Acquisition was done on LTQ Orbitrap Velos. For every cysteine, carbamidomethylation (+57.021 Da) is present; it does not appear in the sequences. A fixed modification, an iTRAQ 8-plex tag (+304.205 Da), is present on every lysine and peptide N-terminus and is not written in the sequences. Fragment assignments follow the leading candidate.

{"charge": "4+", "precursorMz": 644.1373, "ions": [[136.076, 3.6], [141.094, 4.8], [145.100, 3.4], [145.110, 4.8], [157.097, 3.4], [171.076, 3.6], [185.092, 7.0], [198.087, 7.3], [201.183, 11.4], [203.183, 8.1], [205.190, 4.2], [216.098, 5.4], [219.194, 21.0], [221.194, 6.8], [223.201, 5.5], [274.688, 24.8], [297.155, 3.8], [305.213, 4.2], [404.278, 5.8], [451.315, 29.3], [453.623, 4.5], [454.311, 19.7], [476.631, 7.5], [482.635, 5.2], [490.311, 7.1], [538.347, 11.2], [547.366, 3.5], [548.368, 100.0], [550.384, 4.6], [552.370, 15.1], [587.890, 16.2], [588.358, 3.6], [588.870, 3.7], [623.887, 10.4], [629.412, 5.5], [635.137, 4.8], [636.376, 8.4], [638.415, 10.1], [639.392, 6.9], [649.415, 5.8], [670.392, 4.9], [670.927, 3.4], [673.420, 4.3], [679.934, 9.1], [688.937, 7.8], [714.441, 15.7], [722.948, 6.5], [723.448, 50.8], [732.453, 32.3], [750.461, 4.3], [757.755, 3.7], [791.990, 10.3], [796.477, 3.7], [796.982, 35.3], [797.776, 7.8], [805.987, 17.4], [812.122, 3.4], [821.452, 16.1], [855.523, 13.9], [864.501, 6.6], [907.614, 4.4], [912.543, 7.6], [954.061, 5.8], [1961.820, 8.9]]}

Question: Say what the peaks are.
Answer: 198.087 = internal NT-H2O, 216.098 = internal NT, 274.688 = y2²⁺, 305.213 = cleaved tag, 404.278 = b1, 451.315 = y1, 454.311 = b3²⁺, 548.368 = y2, 552.370 = b5²⁺, 587.890 = b6²⁺, 629.412 = b7-H2O²⁺, 638.415 = b7²⁺, 649.415 = y3, 679.934 = b8-H2O²⁺, 688.937 = b8²⁺, 723.448 = b9-H2O²⁺, 732.453 = b9²⁺, 750.461 = y4, 796.982 = b10-H2O²⁺, 805.987 = b10²⁺, 855.523 = b11²⁺, 864.501 = y5, 907.614 = b3, 912.543 = b12²⁺, 954.061 = b13-H2O²⁺

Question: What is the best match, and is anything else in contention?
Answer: VKAPVATTSFVNTTPK (99%)

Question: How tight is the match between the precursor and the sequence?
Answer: m/z calculated: 644.1412. Resulting error: -6.0 ppm.

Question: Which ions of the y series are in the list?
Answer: y1, y2, y3, y4 and y5.

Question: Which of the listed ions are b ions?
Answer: b1, b3, b5, b6, b7, b8, b9, b10, b11 and b12.

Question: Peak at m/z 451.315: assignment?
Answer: Ion: y1. m/z: 451.315. Corresponds to the last residue (K), charge 1+.